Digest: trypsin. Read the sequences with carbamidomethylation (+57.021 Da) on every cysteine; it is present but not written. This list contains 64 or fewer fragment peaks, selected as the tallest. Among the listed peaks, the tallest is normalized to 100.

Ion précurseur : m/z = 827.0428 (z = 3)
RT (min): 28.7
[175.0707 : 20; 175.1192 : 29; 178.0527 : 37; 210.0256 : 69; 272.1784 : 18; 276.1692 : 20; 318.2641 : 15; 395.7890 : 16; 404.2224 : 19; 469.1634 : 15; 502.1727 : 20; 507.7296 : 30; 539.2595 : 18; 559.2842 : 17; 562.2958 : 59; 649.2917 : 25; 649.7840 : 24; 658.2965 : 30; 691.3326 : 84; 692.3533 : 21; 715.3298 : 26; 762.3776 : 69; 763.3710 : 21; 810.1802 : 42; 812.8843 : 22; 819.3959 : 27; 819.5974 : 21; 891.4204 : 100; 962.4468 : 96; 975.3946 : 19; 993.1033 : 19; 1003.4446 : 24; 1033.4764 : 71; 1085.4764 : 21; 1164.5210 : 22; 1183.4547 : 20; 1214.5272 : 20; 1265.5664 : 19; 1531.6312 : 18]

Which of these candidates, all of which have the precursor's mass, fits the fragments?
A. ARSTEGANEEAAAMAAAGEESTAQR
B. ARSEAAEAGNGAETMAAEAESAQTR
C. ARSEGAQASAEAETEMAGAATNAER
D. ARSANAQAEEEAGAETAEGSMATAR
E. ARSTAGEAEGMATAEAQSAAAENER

B, sequence ARSEAAEAGNGAETMAAEAESAQTR. The b and y ion matches total 3 for A, 16 for B, 1 for C, 1 for D and 1 for E.

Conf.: near certain, 99%
Ions assigned:
- y8, 891.4204
- y9, 962.4468
- y6, 691.3326
- y10, 1033.4764
- y7, 762.3776
- y5, 562.2958
- b11^2, 507.7296
- b14^2, 658.2965
- y1, 175.1192
- b7, 715.3298
- b14-18^2, 649.2917
- b14-17^2, 649.7840
- y11, 1164.5210
- b12, 1085.4764
- b13, 1214.5272
- y2, 276.1692
- y12, 1265.5664
- y3, 404.2224